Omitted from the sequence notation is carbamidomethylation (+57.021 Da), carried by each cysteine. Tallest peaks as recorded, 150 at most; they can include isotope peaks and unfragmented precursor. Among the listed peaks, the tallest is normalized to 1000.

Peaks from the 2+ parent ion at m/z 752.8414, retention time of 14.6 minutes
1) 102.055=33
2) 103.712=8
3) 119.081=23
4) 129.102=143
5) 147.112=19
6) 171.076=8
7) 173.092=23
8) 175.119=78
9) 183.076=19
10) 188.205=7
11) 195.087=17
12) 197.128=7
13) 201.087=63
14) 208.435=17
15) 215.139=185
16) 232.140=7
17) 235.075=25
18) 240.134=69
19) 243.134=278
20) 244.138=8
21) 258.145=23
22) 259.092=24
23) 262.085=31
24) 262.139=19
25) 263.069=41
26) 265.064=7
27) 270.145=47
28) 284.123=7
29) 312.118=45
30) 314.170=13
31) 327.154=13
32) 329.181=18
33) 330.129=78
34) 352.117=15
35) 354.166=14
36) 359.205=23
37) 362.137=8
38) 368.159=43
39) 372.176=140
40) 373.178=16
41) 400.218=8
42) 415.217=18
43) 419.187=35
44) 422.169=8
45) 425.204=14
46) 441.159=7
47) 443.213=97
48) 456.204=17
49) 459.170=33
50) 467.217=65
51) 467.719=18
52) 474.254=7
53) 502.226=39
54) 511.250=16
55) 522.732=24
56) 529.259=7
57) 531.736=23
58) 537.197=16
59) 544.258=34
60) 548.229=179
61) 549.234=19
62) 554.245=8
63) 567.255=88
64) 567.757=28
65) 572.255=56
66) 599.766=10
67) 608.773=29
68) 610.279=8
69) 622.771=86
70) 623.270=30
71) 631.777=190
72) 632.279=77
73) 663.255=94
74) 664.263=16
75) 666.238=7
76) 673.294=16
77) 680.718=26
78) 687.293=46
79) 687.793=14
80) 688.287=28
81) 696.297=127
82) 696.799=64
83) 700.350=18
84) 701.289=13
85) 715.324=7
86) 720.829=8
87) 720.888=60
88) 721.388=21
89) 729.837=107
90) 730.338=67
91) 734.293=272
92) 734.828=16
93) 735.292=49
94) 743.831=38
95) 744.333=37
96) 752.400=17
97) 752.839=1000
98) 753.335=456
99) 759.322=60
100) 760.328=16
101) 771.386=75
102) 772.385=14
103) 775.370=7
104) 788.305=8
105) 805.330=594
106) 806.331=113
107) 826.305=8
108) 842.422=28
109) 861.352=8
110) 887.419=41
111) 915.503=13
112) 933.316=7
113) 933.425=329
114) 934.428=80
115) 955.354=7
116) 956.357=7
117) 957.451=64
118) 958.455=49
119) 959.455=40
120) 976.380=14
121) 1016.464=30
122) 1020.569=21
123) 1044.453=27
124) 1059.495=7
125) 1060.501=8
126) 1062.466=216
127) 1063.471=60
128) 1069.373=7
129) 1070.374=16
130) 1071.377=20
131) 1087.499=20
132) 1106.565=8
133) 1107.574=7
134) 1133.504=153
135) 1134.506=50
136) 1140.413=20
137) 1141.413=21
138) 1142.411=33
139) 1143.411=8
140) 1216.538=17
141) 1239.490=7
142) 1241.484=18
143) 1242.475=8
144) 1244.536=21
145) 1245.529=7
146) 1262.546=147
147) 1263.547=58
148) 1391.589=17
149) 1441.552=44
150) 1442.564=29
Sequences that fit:
#1 LEEAEKAADES(fo)ER - 90%
Modifications: formylation on S11
Precursor error: -0.4 ppm
Cleavages seen: 11 of 12
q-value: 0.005
Observed mass: 1503.668 Da
Residues whose order the peaks leave open: S11-E12
Peak assignments:
102.055: E immonium
173.092: EA-CO internal
175.119: y1
183.076: EA-H2O internal
201.087: EA internal
215.139: a2
240.134: EK-H2O internal
243.134: b2
244.138: b2+i
258.145: EK internal
259.092: EE internal
312.118: EEA-H2O internal
329.181: AEK internal
330.129: EEA internal
354.166: b3-H2O
372.176: b3
373.178: b3+i
400.218: AEKA internal
415.217: a4
419.187: y3
425.204: b4-H2O
443.213: b4
459.170: EEAE internal
467.217: y8^2
467.719: y8^2+i
522.732: y9-H2O^2
531.736: y9^2
544.258: a5
548.229: y4
549.234: y4+i
554.245: b5-H2O
567.255: y10^2
567.757: y10^2+i
572.255: b5
622.771: y11-H2O^2
623.270: y11-H2O^2+i
631.777: y11^2
632.279: y11^2+i
663.255: y5
664.263: y5+i
687.293: y12-H2O^2
687.793: y12-H2O^2+i
696.297: y12^2
696.799: y12^2+i
700.350: b6
734.293: y6
735.292: y6+i
743.831: prec-H2O^2
744.333: prec-H2O^2+i
752.839: prec^2
753.335: prec^2+i
771.386: b7
772.385: b7+i
788.305: y7-NH3
805.330: y7
806.331: y7+i
842.422: b8
933.425: y8
934.428: y8+i
957.451: b9
958.455: b9+i
959.455: b9+2i
1044.453: y9-H2O
1062.466: y9
1063.471: y9+i
1133.504: y10
1134.506: y10+i
1244.536: y11-H2O
1245.529: y11-H2O+i
1262.546: y11
1263.547: y11+i
1391.589: y12

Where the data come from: Taxonomy: Homo sapiens. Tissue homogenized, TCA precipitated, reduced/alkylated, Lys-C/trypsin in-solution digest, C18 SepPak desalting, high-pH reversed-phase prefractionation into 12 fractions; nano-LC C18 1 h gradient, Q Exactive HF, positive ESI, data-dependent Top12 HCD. The sample: material: right atrium biopsy; clinical group: mitral valve regurgitation; fraction: 3. Enzyme used for proteolysis: trypsin. Spectra were acquired by HCD fragmentation.